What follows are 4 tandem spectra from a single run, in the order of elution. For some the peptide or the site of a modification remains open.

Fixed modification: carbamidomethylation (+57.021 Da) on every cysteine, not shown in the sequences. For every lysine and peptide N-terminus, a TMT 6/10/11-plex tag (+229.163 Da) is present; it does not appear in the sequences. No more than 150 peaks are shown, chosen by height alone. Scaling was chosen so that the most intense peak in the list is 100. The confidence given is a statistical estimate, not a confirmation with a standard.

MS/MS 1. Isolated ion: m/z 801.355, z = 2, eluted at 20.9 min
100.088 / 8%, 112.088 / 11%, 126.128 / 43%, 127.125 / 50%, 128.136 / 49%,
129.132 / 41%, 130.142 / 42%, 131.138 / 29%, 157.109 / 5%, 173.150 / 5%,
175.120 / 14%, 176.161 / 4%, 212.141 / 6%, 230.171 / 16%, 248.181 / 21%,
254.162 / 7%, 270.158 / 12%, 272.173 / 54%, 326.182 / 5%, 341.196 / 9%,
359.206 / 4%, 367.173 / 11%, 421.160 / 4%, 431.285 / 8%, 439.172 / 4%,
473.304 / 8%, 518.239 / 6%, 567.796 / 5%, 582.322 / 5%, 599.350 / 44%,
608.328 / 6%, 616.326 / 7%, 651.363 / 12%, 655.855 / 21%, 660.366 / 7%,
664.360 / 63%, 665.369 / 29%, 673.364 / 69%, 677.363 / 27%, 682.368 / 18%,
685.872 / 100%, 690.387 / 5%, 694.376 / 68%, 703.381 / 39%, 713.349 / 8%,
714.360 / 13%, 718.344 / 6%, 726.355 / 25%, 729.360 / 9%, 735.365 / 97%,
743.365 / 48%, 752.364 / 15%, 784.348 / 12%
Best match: unassigned

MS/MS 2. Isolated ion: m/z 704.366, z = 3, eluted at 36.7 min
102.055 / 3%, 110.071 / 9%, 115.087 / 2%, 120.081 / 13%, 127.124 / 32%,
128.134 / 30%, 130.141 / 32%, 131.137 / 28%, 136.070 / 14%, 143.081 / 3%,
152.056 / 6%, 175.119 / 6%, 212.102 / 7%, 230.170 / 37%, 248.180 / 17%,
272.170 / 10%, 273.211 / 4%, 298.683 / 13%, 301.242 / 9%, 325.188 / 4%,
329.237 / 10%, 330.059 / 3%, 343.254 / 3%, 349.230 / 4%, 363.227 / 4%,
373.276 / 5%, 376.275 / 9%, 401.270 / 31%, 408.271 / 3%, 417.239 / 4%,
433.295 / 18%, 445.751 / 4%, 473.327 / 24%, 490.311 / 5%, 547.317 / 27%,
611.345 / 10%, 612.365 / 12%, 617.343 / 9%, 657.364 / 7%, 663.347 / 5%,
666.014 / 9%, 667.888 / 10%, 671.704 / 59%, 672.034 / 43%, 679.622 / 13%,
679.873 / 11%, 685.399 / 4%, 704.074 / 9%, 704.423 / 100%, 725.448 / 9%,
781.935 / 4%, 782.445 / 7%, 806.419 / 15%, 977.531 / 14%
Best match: unidentified

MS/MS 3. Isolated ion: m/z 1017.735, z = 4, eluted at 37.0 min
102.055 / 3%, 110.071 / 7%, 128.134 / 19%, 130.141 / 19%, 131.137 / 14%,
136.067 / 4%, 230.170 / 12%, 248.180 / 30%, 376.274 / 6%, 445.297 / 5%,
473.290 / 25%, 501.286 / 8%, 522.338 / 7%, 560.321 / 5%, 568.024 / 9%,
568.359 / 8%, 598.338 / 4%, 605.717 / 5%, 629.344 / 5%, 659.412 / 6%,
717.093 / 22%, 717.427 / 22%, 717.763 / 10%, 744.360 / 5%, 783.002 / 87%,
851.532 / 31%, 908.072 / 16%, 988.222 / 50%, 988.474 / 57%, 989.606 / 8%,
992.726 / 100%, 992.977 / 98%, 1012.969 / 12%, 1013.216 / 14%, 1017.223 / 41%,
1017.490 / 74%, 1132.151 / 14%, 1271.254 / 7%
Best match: unidentified

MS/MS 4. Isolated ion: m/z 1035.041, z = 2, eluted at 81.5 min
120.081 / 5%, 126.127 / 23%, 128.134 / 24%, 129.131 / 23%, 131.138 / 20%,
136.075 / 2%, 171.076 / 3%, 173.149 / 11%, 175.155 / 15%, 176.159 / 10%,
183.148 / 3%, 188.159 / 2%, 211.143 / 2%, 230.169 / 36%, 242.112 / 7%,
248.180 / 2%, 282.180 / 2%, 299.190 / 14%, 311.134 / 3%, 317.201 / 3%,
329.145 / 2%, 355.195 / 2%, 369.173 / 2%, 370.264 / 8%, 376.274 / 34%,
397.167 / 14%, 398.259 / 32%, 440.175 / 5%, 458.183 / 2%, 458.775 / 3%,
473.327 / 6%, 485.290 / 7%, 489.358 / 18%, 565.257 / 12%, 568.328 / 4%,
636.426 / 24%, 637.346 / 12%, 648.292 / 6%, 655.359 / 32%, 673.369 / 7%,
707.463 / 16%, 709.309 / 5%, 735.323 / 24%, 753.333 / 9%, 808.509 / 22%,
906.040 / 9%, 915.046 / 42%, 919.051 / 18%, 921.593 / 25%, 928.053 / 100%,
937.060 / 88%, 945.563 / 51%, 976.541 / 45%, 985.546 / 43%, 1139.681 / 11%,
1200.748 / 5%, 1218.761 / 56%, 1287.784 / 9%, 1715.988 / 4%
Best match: S[Phospho]VSTS[Phospho]PSILTAFLK, probable
PTMs: phosphorylation on S1 and phosphorylation on S5; Explained intensity: 40%; Backbone bonds with an ion: 8 of 13; Protein match: G protein-regulated inducer of neurite outgrowth 3 (GPRIN3, Q6ZVF9); Position in protein: 332-345; Order not shown by the fragments: V2-S5, P6-I8
Peak labels:
1218.761,y9
230.169,cleaved tag
376.274,y1
398.259,b2-H3PO4
921.593,y6
128.134,tag reporter
636.426,y3
129.131,tag reporter
126.127,tag reporter
808.509,y5
131.138,tag reporter
489.358,y2
707.463,y4
397.167,b1
565.257,b3-H2O
1287.784,y10-H3PO4
753.333,b5-H3PO4
485.290,b3-H3PO4
1200.748,y9-H2O
120.081,imm F
369.173,a1

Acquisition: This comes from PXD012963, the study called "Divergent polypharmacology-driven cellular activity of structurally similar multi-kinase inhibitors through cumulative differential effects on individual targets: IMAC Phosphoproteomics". Source organism: Homo sapiens. The study compares two structurally related multi-kinase inhibitors, foretinib and cabozantinib, in lung cancer cells to explain their different anticancer activity. This dataset holds IMAC phosphoproteomics of H1155 cells treated with either drug or DMSO in duplicate, with all six samples combined in one TMT 6-plex pool and split into fractions. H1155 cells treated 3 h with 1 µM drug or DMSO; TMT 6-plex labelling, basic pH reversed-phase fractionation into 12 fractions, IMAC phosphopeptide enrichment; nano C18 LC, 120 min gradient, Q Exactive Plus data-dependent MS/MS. Recorded for this sample: strain: NCI-H1155; material: cells; health: lung cancer cell line; dose: 1 µM; time: 3 h; extract: IMAC phosphopeptide enrichment; tmt channels: DMSO vehicle, foretinib, cabozantinib (duplicates each). Digestion was done with trypsin.